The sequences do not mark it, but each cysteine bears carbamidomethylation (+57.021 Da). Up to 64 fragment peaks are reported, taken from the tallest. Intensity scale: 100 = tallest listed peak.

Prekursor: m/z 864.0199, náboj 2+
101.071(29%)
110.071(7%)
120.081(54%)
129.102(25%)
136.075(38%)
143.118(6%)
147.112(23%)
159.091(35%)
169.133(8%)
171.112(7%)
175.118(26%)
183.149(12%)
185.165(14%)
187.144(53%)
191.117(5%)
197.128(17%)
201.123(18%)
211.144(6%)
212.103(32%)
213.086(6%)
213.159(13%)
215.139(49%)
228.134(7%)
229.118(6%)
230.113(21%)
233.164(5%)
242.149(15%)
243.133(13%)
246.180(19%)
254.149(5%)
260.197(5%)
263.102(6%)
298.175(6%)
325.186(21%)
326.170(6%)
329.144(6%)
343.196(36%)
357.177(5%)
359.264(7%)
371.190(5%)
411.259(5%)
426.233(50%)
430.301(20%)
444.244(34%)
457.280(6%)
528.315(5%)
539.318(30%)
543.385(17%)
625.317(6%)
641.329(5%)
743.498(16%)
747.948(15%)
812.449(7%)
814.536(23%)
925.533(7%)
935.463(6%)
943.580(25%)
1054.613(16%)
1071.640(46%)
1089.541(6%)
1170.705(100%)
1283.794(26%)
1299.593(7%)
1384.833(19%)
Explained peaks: 147.112 y1, 246.180 y2, 359.264 y3, 430.301 y4, 543.385 y5, 743.498 y7, 814.536 y8, 943.580 y9, 1071.640 y10, 1170.705 y11, 1283.794 y12, 1384.833 y13, 215.139 b2, 343.196 b3, 444.244 b4, 129.102 y1-H2O, 1054.613 y10-NH3, 747.948 y14-H2O^2, 197.128 b2-H2O, 325.186 b3-H2O, 326.170 b3-NH3, 426.233 b4-H2O, 539.318 b5-H2O, 187.144 a2, 185.165 int IV-CO, 201.123 int SL, 212.103 int QT-H2O, 213.159 int IV, 228.134 int VQ, 230.113 int QT, 242.149 int LQ, 329.144 int QEA, 357.177 int VQE, 101.071 imm Q
Candidate: TLQTIVQEASLLAIVK 99%
Mods: none; Error: +0.7 ppm; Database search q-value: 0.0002; Measured neutral mass: 1726.025 Da

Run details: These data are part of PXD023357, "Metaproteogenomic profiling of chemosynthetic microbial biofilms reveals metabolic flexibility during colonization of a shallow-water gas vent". Experimental condition: organism: microbial mat metagenome (Epsilon- and Gammaproteobacteria); material: filamentous microbial biofilm; setting: shallow-water marine gas vent, about 3 m depth; extract: total protein, Laemmli buffer and urea, in-gel trypsin digest; method: label-free nanoLC-MS/MS, C18, Q Exactive HF, data-dependent acquisition. The digesting enzyme was trypsin.